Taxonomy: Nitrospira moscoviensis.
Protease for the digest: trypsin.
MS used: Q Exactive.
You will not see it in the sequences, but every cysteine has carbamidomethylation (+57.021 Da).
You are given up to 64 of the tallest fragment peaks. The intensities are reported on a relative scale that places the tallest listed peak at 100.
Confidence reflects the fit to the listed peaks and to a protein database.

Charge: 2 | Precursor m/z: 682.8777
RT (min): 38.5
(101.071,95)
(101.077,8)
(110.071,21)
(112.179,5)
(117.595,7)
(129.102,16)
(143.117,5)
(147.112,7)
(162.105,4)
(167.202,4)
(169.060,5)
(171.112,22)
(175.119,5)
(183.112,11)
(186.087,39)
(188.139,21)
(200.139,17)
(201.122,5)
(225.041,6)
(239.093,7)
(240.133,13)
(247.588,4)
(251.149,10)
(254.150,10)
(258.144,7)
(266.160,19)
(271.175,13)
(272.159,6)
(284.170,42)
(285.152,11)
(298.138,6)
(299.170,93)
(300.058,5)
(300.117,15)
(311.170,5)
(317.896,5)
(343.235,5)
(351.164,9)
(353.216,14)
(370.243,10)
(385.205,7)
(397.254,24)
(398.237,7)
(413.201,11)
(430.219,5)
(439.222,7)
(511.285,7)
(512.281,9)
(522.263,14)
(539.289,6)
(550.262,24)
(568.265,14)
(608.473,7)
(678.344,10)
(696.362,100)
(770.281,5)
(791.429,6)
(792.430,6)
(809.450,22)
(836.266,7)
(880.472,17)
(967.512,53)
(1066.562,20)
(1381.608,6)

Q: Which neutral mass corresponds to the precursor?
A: 1363.741 Da [(m/z − 1.00728) × 2].

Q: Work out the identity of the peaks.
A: 101.071 [imm. Q]; 110.071 [imm. H]; 129.102 [y1-H2O]; 143.117 [a2]; 147.112 [y1]; 171.112 [b2]; 186.087 [int GQ]; 240.133 [int VSA-H2O]; 251.149 [int LH]; 254.150 [int SAL-H2O]; 258.144 [int VSA]; 266.160 [y2-H2O]; 271.175 [a3]; 272.159 [int SAL]; 284.170 [y2]; 285.152 [int GQV]; 299.170 [b3]; 300.117 [int PSD]; 370.243 [a4]; 397.254 [y3]; 398.237 [b4]; 413.201 [int LPSD]; 512.281 [y4]; 550.262 [int PSDLH]; 696.362 [y6]; 791.429 [y7-H2O]; 809.450 [y7]; 967.512 [y9]

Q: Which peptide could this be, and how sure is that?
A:
1. IGQVSALPSDLHK: 99%

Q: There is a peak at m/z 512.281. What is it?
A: The peak at m/z 512.281 is assigned to y4, which represents the last 4 residues (DLHK), charge 1+.